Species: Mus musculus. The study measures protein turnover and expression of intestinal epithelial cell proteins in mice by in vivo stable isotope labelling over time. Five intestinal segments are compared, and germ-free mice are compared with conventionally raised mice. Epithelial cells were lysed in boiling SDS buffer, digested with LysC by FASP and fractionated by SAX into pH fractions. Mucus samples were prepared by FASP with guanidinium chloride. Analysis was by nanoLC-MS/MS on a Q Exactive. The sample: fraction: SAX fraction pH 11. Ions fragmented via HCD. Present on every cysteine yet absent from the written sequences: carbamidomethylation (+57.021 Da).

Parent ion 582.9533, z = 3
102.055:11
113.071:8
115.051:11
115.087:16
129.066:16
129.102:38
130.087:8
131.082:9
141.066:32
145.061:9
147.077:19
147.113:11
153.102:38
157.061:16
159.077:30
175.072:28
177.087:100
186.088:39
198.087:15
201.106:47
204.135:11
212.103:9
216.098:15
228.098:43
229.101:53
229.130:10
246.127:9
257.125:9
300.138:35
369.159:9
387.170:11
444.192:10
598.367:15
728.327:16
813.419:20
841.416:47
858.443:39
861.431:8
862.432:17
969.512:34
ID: GGAADARELKPMASGASSA - 90%
Elemental formula: C70H119N23O27S
Monoisotopic mass: 1745.8366 Da
Mass error: +0.8 ppm
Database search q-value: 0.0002
Protein: Choline transporter-like protein (Slc44a1, A2AMH5)
Peak labels: E immonium = 102.055, b_2 = 115.051, y_2-H2O = 159.077, y_2 = 177.087, b_3 = 186.088, internal ASG-H2O = 198.087, internal ASG = 216.098, a_4 = 229.130, b_4 = 257.125, internal PMA = 300.138, internal PMAS = 387.170, internal PMASG = 444.192, b_8 = 728.327, a_9 = 813.419, b_9 = 841.416, b_10 = 969.512